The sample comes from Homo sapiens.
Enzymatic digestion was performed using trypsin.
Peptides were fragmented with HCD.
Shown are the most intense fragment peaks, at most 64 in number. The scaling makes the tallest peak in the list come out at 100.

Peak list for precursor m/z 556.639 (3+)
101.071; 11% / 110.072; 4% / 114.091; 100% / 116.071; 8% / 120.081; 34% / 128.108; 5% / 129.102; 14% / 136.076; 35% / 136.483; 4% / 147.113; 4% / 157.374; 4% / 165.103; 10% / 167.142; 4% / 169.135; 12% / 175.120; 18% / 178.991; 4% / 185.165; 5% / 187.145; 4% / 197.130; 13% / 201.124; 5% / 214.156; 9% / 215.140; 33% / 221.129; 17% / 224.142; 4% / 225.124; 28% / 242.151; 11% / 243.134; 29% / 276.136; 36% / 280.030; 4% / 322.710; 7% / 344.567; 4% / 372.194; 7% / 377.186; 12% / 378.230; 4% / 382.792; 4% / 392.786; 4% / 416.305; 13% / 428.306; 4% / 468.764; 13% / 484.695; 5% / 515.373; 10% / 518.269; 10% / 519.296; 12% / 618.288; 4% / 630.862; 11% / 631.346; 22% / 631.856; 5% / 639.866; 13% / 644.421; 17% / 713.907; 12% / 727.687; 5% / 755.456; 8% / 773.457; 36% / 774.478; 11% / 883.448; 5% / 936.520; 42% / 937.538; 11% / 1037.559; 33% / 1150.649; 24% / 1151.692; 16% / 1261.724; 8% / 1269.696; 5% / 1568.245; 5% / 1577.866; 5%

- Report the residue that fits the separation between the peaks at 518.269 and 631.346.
  The peaks are 113.077 apart, matching leucine or isoleucine (L/I) with residue mass 113.084.

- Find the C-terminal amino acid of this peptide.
  R, arginine.

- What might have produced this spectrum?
  1. (ac)-VTFQLTYEEVLKR | high

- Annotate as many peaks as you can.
  175.120	y1 +R
416.305	y3 +LK
515.373	y4 +V
644.421	y5 +E
322.710	y5(2+)
773.457	y6 +E
936.520	y7 +Y
468.764	y7(2+)
1037.559	y8 +T
519.296	y8(2+)
1150.649	y9 +L
639.866	y10(2+) +Q
243.134	b2 +(ac)-VT
518.269	b4 +FQ
631.346	b5 +L
755.456	y6-H2O
378.230	y6-H2O(2+)
630.862	y10-H2O(2+)
225.124	b2-H2O
372.194	b3-H2O
114.091	a1
215.140	a2
214.156	QL-CO internal
242.151	QL internal
276.136	FQ internal
377.186	TFQ internal
101.071	imm(Q)
120.081	imm(F)
136.076	imm(Y)